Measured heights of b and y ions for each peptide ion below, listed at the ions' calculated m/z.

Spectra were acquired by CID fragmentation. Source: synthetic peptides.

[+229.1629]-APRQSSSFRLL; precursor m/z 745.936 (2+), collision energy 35
-----
301.207 | 12 = b1+
401.287 | 2 = y3+
472.262 | 1 = b7++
545.796 | 6 = b8++
548.355 | 4 = y4+
554.361 | 9 = b3+
595.836 | 20 = y10++
623.846 | 100 = b9++
635.388 | 4 = y5+
680.388 | 55 = b10++
682.420 | 5 = b4+
722.420 | 13 = y6+
769.452 | 1 = b5+
809.452 | 5 = y7+
856.484 | 1 = b6+
937.510 | 9 = y8+
943.516 | 3 = b7+
1090.584 | 4 = b8+
1190.664 | 3 = y10+
-----

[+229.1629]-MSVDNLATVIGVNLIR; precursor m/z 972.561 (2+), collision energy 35
-----
361.211 | 12 = b1+
401.287 | 2 = y3+
448.243 | 14 = b2+
515.330 | 8 = y4+
547.311 | 11 = b3+
614.398 | 4 = y5+
662.338 | 99 = b4+
671.420 | 27 = y6+
748.943 | 1 = y14++
776.381 | 22 = b5+
784.504 | 26 = y7+
792.459 | 1 = y15++
883.572 | 16 = y8+
889.465 | 27 = b6+
960.502 | 18 = b7+
984.620 | 23 = y9+
1055.657 | 34 = y10+
1061.550 | 15 = b8+
1160.618 | 15 = b9+
1168.741 | 16 = y11+
1273.702 | 27 = b10+
1282.784 | 100 = y12+
1330.724 | 6 = b11+
1397.811 | 30 = y13+
1429.792 | 8 = b12+
1496.880 | 11 = y14+
1543.835 | 1 = b13+
1583.911 | 28 = y15+
1656.919 | 4 = b14+
1770.003 | 11 = b15+
-----

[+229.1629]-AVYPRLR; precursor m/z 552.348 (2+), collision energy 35
-----
175.119 | 37 = y1+
271.182 | 7 = y4++
288.203 | 26 = y2+
301.207 | 74 = b1+
400.276 | 100 = b2+
402.248 | 11 = y6++
408.750 | 70 = b5++
444.304 | 19 = y3+
465.292 | 93 = b6++
541.357 | 85 = y4+
563.339 | 81 = b3+
704.420 | 74 = y5+
803.489 | 52 = y6+
816.493 | 48 = b5+
929.577 | 48 = b6+
-----

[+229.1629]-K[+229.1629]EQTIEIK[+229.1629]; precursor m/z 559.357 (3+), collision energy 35
-----
294.218 | 10 = b1++
358.739 | 77 = b2++
376.276 | 51 = y1+
422.768 | 62 = b3++
473.292 | 77 = b4++
480.800 | 5 = y6++
489.360 | 69 = y2+
529.834 | 87 = b5++
545.321 | 64 = y7++
587.428 | 10 = b1+
594.355 | 100 = b6++
618.402 | 69 = y3+
650.897 | 31 = b7++
716.471 | 5 = b2+
731.486 | 36 = y4+
832.534 | 21 = y5+
844.529 | 8 = b3+
945.577 | 5 = b4+
960.593 | 23 = y6+
1058.661 | 3 = b5+
1089.635 | 5 = y7+
1187.704 | 5 = b6+
1300.788 | 3 = b7+
-----

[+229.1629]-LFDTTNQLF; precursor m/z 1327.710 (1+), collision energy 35
-----
490.323 | 6 = b2+
605.350 | 48 = b3+
706.397 | 11 = b4+
807.445 | 13 = b5+
921.488 | 25 = b6+
985.463 | 1 = y8+
1049.547 | 95 = b7+
1162.631 | 100 = b8+
-----

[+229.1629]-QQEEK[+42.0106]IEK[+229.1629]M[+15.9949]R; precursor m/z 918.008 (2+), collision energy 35
-----
322.154 | 5 = y2+
358.229 | 19 = b1+
457.743 | 4 = b5++
461.273 | 2 = y5++
486.287 | 14 = b2+
514.285 | 2 = b6++
578.806 | 6 = b7++
610.847 | 6 = y7++
615.330 | 91 = b3+
675.368 | 2 = y8++
679.412 | 28 = y3+
739.398 | 5 = y9++
744.373 | 56 = b4+
757.435 | 6 = b8++
808.455 | 100 = y4+
830.953 | 16 = b9++
1027.562 | 45 = b6+
1091.644 | 17 = y6+
1156.605 | 90 = b7+
1220.687 | 20 = y7+
1349.730 | 4 = y8+
1477.788 | 8 = y9+
1513.863 | 9 = b8+
1660.898 | 9 = b9+
-----

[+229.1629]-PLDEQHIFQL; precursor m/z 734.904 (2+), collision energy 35
-----
260.160 | 2 = y2+
393.219 | 7 = y6++
407.229 | 6 = y3+
440.307 | 2 = b2+
475.251 | 52 = b6++
520.313 | 1 = y4+
531.793 | 48 = b7++
555.334 | 15 = b3+
605.327 | 43 = b8++
657.372 | 4 = y5+
669.356 | 100 = b9++
684.377 | 8 = b4+
785.430 | 2 = y6+
812.435 | 19 = b5+
914.473 | 5 = y7+
949.494 | 18 = b6+
1062.578 | 32 = b7+
1209.646 | 9 = b8+
-----

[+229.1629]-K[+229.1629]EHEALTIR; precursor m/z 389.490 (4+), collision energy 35
-----
175.119 | 16 = y1+
195.129 | 2 = y3++
251.671 | 5 = y4++
285.181 | 12 = b3+++
287.190 | 1 = y5++
288.203 | 11 = y2+
328.196 | 89 = b4+++
351.711 | 100 = y6++
358.739 | 13 = b2++
420.240 | 2 = y7++
423.252 | 2 = b7+++
427.268 | 100 = b3++
460.947 | 4 = b8+++
484.762 | 2 = y8++
491.790 | 28 = b4++
502.335 | 38 = y4+
527.308 | 46 = b5++
573.372 | 22 = y5+
583.850 | 5 = b6++
634.374 | 2 = b7++
702.414 | 2 = y6+
-----

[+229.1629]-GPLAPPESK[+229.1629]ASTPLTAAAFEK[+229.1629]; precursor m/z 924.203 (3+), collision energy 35
-----
287.192 | 3 = b1+
376.276 | 9 = y1+
384.244 | 1 = b2+
497.328 | 19 = b3+
505.318 | 5 = y2+
540.319 | 9 = y8++
568.366 | 38 = b4+
652.387 | 10 = y3+
665.418 | 1 = b5+
668.405 | 10 = b9++
703.924 | 12 = b10++
723.424 | 10 = y4+
747.440 | 13 = b11++
762.471 | 1 = b6+
794.461 | 10 = y5+
797.964 | 19 = b12++
865.498 | 7 = y6+
891.514 | 8 = b7+
897.032 | 3 = y13++
903.032 | 11 = b14++
940.548 | 13 = y14++
953.556 | 7 = b15++
966.546 | 9 = y7+
978.546 | 1 = b8+
989.075 | 8 = b16++
1005.070 | 3 = y15++
1024.593 | 13 = b17++
1053.596 | 7 = y16++
1060.112 | 11 = b18++
1079.630 | 4 = y8+
1102.122 | 100 = y17++
1133.646 | 4 = b19++
1137.641 | 9 = y18++
1176.683 | 30 = y9+
1194.183 | 1 = y19++
1198.167 | 10 = b20++
1242.709 | 11 = y20++
1277.730 | 4 = y10+
1364.762 | 5 = y11+
1435.799 | 4 = y12+
1594.921 | 1 = b12+
-----

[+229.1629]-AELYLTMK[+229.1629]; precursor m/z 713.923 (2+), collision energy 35
-----
301.207 | 25 = b1+
376.276 | 44 = y1+
430.250 | 100 = b2+
499.301 | 1 = y6++
507.316 | 51 = y2+
543.334 | 85 = b3+
608.364 | 95 = y3+
706.397 | 45 = b4+
721.448 | 51 = y4+
819.481 | 65 = b5+
884.511 | 93 = y5+
920.529 | 38 = b6+
997.595 | 64 = y6+
1051.570 | 12 = b7+
1126.638 | 35 = y7+
-----

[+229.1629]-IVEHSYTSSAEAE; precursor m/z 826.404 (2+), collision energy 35
-----
442.323 | 2 = b2+
479.763 | 3 = b6++
530.287 | 5 = b7++
571.365 | 4 = b3+
573.803 | 3 = b8++
593.241 | 3 = y6+
617.319 | 5 = b9++
652.838 | 7 = b10++
694.289 | 4 = y7+
708.424 | 21 = b4+
717.359 | 100 = b11++
752.878 | 84 = b12++
795.456 | 21 = b5+
857.352 | 1 = y8+
944.384 | 2 = y9+
958.520 | 10 = b6+
1059.567 | 7 = b7+
1081.443 | 1 = y10+
1146.599 | 3 = b8+
1304.668 | 2 = b10+
1433.711 | 1 = b11+
-----